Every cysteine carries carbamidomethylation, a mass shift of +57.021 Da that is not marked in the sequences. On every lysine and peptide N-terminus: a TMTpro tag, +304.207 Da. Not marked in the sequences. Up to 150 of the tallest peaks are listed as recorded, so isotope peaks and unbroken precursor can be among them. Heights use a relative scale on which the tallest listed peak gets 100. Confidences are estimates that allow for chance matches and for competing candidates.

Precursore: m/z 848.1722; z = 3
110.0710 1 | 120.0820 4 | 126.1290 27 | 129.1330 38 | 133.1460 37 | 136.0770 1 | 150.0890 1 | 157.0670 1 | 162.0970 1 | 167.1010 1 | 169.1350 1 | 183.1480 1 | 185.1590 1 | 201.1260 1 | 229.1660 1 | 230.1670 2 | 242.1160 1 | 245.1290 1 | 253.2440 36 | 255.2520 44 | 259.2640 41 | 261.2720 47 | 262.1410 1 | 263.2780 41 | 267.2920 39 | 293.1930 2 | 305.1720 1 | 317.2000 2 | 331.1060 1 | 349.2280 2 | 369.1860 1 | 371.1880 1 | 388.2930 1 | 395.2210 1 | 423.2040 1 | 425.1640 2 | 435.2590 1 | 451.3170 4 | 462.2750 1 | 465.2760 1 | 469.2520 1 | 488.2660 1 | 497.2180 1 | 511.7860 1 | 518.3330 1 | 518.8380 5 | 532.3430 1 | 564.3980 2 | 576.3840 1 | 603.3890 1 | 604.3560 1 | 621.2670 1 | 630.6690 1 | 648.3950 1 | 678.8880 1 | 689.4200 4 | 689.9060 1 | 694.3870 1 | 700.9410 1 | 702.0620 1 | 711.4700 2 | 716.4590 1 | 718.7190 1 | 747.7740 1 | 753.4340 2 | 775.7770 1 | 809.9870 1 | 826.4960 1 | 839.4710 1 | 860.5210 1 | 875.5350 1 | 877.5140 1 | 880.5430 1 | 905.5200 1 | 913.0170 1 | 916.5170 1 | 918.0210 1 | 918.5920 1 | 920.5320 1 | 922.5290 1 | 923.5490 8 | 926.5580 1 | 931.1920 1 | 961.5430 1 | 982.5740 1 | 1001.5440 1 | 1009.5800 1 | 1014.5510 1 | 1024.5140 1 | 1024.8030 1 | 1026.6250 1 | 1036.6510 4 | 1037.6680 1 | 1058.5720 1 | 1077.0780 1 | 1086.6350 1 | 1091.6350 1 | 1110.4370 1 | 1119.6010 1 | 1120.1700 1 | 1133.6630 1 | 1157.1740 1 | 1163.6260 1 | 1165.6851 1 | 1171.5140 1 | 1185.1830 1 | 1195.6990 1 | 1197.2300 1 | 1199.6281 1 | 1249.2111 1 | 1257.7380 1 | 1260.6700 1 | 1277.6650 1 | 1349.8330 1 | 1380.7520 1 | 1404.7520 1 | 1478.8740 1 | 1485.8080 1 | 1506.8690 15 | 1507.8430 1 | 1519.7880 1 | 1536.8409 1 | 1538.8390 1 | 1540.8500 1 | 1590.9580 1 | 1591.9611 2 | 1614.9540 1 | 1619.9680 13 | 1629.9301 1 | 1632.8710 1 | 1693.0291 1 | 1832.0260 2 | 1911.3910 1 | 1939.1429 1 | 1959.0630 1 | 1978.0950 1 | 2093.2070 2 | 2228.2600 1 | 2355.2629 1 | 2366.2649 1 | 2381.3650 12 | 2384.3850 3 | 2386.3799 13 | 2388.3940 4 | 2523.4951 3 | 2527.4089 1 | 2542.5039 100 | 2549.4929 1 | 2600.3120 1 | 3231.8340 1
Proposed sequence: GIEKPPFELPDFIK, 0.90
Chemical formula: C103[13C]21H195N19[15N]6O30
Calculated mass: 2541.5028 Da
Error: -3.2 ppm
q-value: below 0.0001
Neutral mass: 2541.495 Da
Fragment annotation: precursor = 2542.5039; reporter = 129.1330; reporter = 133.1460; reporter = 126.1290; b8 = 1506.8690; b9 = 1619.9680; y5 = 923.5490; b4++ = 518.8380; y1 = 451.3170; b4 = 1036.6510; b7++ = 689.4200; Imm-F = 120.0820; y2 = 564.3980; b11 = 1832.0260; a9 = 1591.9611; y3 = 711.4700; y11 = 1939.1429; a8 = 1478.8740; y4 = 826.4960; b3 = 604.3560; y7 = 1165.6851; b11++ = 916.5170; y5++ = 462.2750

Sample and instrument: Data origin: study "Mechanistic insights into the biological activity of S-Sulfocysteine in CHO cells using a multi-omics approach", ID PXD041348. The biological material was derived from Cricetulus griseus. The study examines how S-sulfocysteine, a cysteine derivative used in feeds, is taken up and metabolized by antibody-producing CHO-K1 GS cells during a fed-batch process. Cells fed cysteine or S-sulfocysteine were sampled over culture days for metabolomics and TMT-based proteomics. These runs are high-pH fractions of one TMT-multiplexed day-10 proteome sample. Enzymatic digestion was performed using trypsin. Acquisition was done on timsTOF Pro.